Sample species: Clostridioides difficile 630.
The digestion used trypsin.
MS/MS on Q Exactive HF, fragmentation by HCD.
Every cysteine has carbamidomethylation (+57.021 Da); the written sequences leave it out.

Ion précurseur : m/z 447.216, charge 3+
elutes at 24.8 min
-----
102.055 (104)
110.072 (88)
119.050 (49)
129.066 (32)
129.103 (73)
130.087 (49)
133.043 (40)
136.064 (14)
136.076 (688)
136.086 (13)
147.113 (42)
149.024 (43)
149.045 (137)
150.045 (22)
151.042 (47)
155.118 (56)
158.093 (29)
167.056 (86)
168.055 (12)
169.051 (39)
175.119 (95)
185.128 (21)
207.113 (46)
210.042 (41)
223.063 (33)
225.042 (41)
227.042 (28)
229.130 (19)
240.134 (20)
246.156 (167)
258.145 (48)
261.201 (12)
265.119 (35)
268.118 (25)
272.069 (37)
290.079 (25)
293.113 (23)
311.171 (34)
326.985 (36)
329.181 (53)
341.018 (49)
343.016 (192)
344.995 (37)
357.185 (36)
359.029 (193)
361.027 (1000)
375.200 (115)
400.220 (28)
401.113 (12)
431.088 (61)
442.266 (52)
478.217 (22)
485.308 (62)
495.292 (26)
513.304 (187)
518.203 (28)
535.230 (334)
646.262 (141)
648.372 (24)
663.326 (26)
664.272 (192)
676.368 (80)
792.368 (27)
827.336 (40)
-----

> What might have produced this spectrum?
KEALAYECEAR
Probability correct: 0.99

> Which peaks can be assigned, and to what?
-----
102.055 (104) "Imm-E"
110.072 (88) "?"
119.050 (49) "?"
129.066 (32) "?"
129.103 (73) "?"
130.087 (49) "?"
133.043 (40) "Imm-C(cam)"
136.064 (14) "?"
136.076 (688) "Imm-Y"
136.086 (13) "?"
147.113 (42) "?"
149.024 (43) "?"
149.045 (137) "?"
150.045 (22) "?"
151.042 (47) "?"
155.118 (56) "?"
158.093 (29) "y1-NH3"
167.056 (86) "?"
168.055 (12) "?"
169.051 (39) "?"
175.119 (95) "y1"
185.128 (21) "int. AL"
207.113 (46) "?"
210.042 (41) "?"
223.063 (33) "?"
225.042 (41) "?"
227.042 (28) "?"
229.130 (19) "y2-NH3"
240.134 (20) "b2-H2O"
246.156 (167) "y2"
258.145 (48) "b2"
261.201 (12) "?"
265.119 (35) "int. YE-CO"
268.118 (25) "y4^2"
272.069 (37) "int. EC-H2O"
290.079 (25) "int. EC"
293.113 (23) "int. YE"
311.171 (34) "b3-H2O"
326.985 (36) "?"
329.181 (53) "b3"
341.018 (49) "?"
343.016 (192) "?"
344.995 (37) "?"
357.185 (36) "y3-H2O"
359.029 (193) "?"
361.027 (1000) "?"
375.200 (115) "y3"
400.220 (28) "?"
401.113 (12) "?"
431.088 (61) "?"
442.266 (52) "b4"
478.217 (22) "?"
485.308 (62) "a5"
495.292 (26) "b5-H2O"
513.304 (187) "b5"
518.203 (28) "y4-NH3"
535.230 (334) "y4"
646.262 (141) "y5-H2O"
648.372 (24) "a6"
663.326 (26) "?"
664.272 (192) "y5"
676.368 (80) "b6"
792.368 (27) "?"
827.336 (40) "y6"
-----

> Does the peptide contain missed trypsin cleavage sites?
Missed cleavages: 1; C-terminal to K1.

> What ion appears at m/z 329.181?
The ion b3 gives the peak at m/z 329.181; it corresponds to the first 3 residues (KEA), charge 1+.

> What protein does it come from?
Uncharacterized protein (CD630_15810, Q186D6), residues 84 to 94.

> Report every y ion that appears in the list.
y1, y2, y3, y4, y5 and y6.